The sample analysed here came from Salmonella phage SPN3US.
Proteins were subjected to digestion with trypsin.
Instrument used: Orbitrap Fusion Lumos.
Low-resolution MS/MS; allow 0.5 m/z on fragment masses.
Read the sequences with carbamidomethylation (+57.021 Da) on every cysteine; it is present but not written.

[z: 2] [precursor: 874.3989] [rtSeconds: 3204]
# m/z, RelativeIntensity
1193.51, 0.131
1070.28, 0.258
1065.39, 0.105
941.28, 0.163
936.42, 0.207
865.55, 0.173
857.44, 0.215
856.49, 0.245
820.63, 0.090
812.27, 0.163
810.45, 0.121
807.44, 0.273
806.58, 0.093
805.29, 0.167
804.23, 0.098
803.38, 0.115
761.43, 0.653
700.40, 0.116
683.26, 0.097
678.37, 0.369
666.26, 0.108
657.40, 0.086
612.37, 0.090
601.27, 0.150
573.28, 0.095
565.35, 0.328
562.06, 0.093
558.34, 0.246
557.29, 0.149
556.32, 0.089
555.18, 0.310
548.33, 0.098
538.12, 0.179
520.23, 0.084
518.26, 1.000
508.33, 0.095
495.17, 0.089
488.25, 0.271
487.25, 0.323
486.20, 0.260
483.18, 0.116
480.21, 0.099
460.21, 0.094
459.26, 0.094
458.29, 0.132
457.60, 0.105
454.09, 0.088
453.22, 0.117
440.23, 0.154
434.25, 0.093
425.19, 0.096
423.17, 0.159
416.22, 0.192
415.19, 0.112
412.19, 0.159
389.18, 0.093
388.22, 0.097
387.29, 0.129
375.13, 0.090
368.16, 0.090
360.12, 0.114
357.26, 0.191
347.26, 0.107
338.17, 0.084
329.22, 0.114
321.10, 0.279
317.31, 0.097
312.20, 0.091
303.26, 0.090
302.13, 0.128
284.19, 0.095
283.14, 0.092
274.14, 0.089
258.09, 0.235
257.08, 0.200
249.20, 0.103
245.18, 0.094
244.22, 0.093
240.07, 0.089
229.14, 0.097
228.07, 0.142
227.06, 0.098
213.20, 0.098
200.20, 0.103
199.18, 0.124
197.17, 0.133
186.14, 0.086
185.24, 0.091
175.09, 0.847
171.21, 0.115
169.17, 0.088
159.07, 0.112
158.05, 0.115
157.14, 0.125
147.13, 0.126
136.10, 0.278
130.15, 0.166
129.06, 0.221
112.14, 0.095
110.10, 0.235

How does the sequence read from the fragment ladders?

Given a precursor m/z of 874.3989 and a charge of 2+, the neutral mass equals 1746.783 Da.

y series | from C-terminus | start H2O + H+ (19.018):
y1 175.09: +156.07 = R
y2 338.17: +163.08 = Y
y4 508.33: +170.16 = a gap (could be A + V, or G + L/I, in either order)
y5 565.35: +57.02 = G
y6 678.37: +113.02 = L/I
y7 807.44: +129.07 = E
y8 936.42: +128.98 = E
y10 1193.51: +257.09 = a gap (could be A + W, or C(+57.02) + P, or E + K/Q, or R + T, in either order)
Step from the final y ion to the whole peptide (MH+): 554.28 = residues left unassigned

b series | from N-terminus | start H+ (1.007):
b ion 112.14: +111.13 = residues left unassigned
b ion 227.06: +114.92 = D
b ion 284.19: +57.13 = G
b ion 440.23: +156.04 = R
b ion 555.18: +114.95 = D
b ion 683.26: +128.08 = K/Q
b ion 812.27: +129.01 = E
b ion 941.28: +129.01 = E

So far the sequence reads <111.13>DGRD(K/Q)EEELG<170.16>YR, with masses in place of the unread parts. L stands for leucine or isoleucine, which have the same mass.

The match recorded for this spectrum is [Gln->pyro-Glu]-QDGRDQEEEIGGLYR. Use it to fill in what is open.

- [Gln->pyro-Glu]-Q: calculated 111.032, observed 111.13
- GL: calculated 170.106, observed 170.16
Calculated mass 1746.781 Da; observed 1746.783 Da.

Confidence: confident, 99%
Peaks accounted for:
175.09	y_1
338.17	y_2
508.33	y_4
565.35	y_5
678.37	y_6
807.44	y_7
936.42	y_8
1193.51	y_10
761.43	y_13 2+
112.14	b_1
227.06	b_2
284.19	b_3
440.23	b_4
555.18	b_5
683.26	b_6
812.27	b_7
941.28	b_8
321.10	y_2-NH3
434.25	y_3-NH3
423.17	b_4-NH3
538.12	b_5-NH3
666.26	b_6-NH3
412.19	a_4
865.55	prec-H2O 2+
136.10	Y immonium
556.32	b_5 M+1